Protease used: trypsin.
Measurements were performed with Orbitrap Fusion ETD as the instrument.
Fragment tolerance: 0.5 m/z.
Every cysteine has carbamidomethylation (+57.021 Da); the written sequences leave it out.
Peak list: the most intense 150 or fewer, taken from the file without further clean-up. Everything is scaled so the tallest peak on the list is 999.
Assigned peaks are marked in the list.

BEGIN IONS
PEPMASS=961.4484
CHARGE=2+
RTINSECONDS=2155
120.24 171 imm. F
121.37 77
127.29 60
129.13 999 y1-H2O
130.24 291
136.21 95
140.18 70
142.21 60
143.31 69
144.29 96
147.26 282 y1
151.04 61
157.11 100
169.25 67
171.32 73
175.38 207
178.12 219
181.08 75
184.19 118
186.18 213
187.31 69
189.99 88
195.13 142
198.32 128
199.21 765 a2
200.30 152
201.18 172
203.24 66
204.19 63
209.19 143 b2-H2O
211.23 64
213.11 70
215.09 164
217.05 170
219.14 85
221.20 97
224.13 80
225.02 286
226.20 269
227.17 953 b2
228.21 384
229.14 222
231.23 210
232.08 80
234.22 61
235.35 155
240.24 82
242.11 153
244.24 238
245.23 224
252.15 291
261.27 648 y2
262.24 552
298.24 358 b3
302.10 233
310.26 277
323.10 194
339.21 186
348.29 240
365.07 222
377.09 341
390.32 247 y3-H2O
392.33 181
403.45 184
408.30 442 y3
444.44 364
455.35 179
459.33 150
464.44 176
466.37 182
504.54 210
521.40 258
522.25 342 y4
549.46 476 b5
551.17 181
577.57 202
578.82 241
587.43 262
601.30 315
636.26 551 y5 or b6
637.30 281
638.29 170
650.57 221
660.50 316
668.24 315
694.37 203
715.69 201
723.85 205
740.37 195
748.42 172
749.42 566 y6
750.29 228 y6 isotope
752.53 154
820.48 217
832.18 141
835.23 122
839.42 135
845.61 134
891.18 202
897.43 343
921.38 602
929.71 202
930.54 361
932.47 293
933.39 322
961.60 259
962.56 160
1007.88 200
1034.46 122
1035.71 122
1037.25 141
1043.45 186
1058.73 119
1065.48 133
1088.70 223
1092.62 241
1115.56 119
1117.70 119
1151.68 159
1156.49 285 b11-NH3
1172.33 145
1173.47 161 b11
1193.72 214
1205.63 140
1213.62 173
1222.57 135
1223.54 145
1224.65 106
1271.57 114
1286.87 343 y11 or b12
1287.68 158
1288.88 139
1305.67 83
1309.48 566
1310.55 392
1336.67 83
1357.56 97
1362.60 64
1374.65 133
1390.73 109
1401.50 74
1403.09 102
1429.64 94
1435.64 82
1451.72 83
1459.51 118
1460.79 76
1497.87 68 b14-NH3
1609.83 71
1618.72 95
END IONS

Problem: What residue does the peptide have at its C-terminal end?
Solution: Lysine (K).

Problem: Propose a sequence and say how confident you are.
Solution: IIANHSGM(ox)SMDINNFNK
Reliability: 0.85
Runners-up: IIANHSGMSM(ox)DINNFNK [0.10]
The doubt is over which residue is modified.

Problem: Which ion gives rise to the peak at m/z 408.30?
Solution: m/z 408.30 is identified as y3, representing the last 3 residues (FNK), charge 1+.

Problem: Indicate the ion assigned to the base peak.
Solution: The m/z 129.13 peak is y1-H2O, meaning the last residue (K), charge 1+ after loss of water.

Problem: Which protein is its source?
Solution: Carbohydrate-binding family 6 protein (NU08_3368, A0A444VW41, Flavobacterium anhuiense), residues 573 to 589 (not unique: other genes encoding it, 2).